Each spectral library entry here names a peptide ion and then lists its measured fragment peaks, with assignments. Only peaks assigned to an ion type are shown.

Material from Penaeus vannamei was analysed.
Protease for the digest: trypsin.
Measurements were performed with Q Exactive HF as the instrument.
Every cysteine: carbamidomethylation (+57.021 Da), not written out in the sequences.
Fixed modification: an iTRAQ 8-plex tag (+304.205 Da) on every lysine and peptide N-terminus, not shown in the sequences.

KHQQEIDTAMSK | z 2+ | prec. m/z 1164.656
```text
> 305.21: 515 "whole tag"
> 451.31: 508 "y1"
> 538.34: 442 "y2"
> 669.38: 294 "y3"
> 686.90: 136 "b6++"
> 709.52: 172 "a1"
> 737.51: 1000 "b1"
> 744.42: 247 "b7++"
> 830.46: 242 "b9++"
> 841.47: 542 "y5"
> 874.56: 404 "b2"
> 956.50: 402 "y6"
> 1002.63: 147 "b3"
> 1155.64: 218 "precursor-H2O++"
> 1259.73: 202 "b5"
> 1372.80: 176 "b6"
> 1454.77: 132 "y10"
> 1487.83: 301 "b7"
> 1591.78: 303 "y11"
> 1659.92: 151 "b9"
```
Chance of being right: 99%